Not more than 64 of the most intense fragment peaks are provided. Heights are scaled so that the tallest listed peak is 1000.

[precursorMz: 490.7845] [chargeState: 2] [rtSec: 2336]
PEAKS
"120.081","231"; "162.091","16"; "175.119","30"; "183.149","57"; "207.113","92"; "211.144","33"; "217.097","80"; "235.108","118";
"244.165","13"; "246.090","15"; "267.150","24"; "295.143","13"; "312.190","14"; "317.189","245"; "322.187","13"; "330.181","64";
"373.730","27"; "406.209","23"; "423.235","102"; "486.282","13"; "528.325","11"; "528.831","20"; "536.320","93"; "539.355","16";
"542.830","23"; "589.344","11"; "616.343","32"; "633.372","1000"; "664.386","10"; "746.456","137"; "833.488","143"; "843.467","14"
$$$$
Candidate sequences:
- FSLPITFR (likely)
- FSIPLTFR (unlikely)
Precursor neutral mass: 979.554 Da
Annotated peaks (top candidate):
633.372: y5
317.189: y5++
120.081: immonium F
833.488: y7
746.456: y6
235.108: b2
423.235: y3
536.320: y4
207.113: a2
217.097: b2-H2O
330.181: b3-H2O
183.149: internal-LP-CO
211.144: internal-LP
616.343: y5-NH3
175.119: y1
373.730: y6++
406.209: y3-NH3
312.190: internal-PIT
322.187: y2

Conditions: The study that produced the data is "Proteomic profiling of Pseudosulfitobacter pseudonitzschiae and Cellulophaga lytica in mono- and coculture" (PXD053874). Species in the dataset: Cellulophaga lytica and Pseudosulfitobacter pseudonitzschiae. The sample: material: cells from agar colonies; medium: RMAR agar (1.2% agar). Proteolysis: trypsin. Fragmentation was carried out by HCD, with Orbitrap Exploris 480 as the instrument.